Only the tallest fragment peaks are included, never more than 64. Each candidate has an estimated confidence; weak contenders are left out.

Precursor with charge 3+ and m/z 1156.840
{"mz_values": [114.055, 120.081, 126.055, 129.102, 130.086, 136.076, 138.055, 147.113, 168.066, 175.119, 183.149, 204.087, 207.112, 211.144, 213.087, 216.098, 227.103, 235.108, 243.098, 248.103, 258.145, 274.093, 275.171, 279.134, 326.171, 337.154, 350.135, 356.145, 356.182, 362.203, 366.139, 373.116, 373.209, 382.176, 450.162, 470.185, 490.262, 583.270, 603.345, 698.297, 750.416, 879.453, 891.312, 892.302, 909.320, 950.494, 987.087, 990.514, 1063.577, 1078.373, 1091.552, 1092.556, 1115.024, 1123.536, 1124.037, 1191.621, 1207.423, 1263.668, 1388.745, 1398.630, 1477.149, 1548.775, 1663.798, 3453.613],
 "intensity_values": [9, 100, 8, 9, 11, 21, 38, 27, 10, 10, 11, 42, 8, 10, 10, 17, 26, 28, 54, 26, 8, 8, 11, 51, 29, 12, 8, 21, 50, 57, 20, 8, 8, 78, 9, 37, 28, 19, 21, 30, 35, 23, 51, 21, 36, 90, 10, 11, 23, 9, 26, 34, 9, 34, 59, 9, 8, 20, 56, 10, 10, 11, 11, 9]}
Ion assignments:
147.113	y1
275.171	y2
362.203	y3
490.262	y4
603.345	y5
750.416	y6
879.453	y7
950.494	y8
1063.577	y9
1388.745	y12
1548.775	y13
1663.798	y14
1123.536	y19++
129.102	y1-H2O
130.086	y1-NH3
258.145	y2-NH3
1115.024	y19-NH3++
326.171	int. PDL
350.135	int. FSD
356.145	int. EPE
373.116	int. DC[Carbamidomethyl]P
470.185	int. PEEN
583.270	int. PEENL
698.297	int. PEENLD
120.081	Imm-F
1124.037	y19++ isotope
Match: [Acetyl]-GFSDEDNTWEPEENLDC[Carbamidomethyl]PDLIAEFLQSQK (strong, 90%)
Modifications: acetylation on the N-terminus and carbamidomethylation on C17
Calculated monoisotopic mass: 3467.4987 Da
Explained intensity: 48%
Cleavages seen: 13 of 28
From protein: Chromobox protein homolog 1 (CBX1, P83916)
Protein's organism: Homo sapiens
Neutral mass: 3467.498 Da
Stretches of unproven order: G1-E10, P11-L15, P18-L20

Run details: Organism(s): Homo sapiens. Sample details: method: Q Exactive. Peptides were generated by digestion with trypsin. Spectra were acquired by HCD fragmentation.